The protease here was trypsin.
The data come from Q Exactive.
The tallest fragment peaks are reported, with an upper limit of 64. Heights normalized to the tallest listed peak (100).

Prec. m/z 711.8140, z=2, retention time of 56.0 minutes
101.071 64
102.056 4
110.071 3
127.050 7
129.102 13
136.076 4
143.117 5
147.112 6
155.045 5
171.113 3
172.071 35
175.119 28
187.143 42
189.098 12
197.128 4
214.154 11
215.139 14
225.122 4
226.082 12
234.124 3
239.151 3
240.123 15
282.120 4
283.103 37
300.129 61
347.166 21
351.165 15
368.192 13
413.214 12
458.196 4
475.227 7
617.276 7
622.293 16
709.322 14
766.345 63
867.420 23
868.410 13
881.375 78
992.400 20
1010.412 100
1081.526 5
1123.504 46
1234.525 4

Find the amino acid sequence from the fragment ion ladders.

Precursor: m/z 711.8140; charge: 2+; neutral mass: 1421.613 Da.

Starting from water plus a proton (19.018), the y series reads from the C-terminus:
y1 175.119: +156.101 = R
y3 347.166: +172.047 = perhaps D + G (order unknown)
y4 475.227: +128.061 = Q
y5 622.293: +147.066 = F
y6 709.322: +87.029 = S
y7 766.345: +57.023 = G
y8 881.375: +115.030 = D
y9 1010.412: +129.037 = E
y10 1123.504: +113.092 = L/I
Last y ion to whole peptide (MH+): 299.12 = a gap of unknown composition

b ions in order from the N-terminus, measured from a proton (1.007):
b2 172.071: +171.064 = perhaps G + N (order unknown)
b3 300.129: +128.058 = Q
b4 413.214: +113.085 = L/I

Putting the steps together: <gap 171.064>QLEDGSFQ<gap 172.047>R. This is not a full sequence. Each L may be isoleucine.

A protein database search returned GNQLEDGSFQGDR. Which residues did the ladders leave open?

171.064 = GN (calculated 171.064)
172.047 = GD (calculated 172.048)
Calculated mass 1421.617 Da; observed 1421.613 Da.

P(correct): 99%
Labelled peaks:
* 101.071 = imm Q
* 102.056 = imm E
* 155.045 = b2-17
* 172.071 = b2
* 175.119 = y1
* 282.120 = b3-18
* 283.103 = b3-17
* 300.129 = b3
* 347.166 = y3
* 413.214 = b4
* 458.196 = y4-17
* 475.227 = y4
* 617.276 = y11-18^2
* 622.293 = y5
* 709.322 = y6
* 766.345 = y7
* 881.375 = y8
* 992.400 = y9-18
* 1010.412 = y9
* 1123.504 = y10
* 1234.525 = y11-17